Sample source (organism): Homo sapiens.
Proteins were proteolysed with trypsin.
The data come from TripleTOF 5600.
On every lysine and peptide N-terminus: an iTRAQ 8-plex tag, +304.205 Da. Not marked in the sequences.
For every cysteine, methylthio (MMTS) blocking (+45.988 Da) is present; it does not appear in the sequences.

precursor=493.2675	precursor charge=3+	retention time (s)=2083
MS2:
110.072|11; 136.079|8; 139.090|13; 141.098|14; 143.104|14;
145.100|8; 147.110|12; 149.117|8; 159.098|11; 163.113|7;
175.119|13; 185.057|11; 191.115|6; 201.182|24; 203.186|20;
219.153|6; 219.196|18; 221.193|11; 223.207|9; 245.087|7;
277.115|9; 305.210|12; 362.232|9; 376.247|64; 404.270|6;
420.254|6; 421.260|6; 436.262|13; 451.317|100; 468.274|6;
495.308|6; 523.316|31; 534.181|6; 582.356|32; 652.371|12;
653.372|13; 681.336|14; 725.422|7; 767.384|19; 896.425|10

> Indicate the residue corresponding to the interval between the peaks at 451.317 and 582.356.
Here the gap is 131.039, a match for methionine (M) with its residue mass of 131.040.

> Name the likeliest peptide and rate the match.
1. AFEDEMK 0.99

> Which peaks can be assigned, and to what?
  277.12 internal FE
  305.21 tag ion
  376.25 b1
  451.32 y1
  523.32 b2
  582.36 y2
  767.38 b4
  896.43 b5

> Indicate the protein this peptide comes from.
eIF5-mimic protein 1 (BZW2, Q9Y6E2), residues 128 to 134.

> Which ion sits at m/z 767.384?
mz=767.384; ion=b4; description=the first 4 residues (AFED), charge 1+

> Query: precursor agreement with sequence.
The calculated m/z equals 493.2654; accordingly, the error equals +4.2 ppm.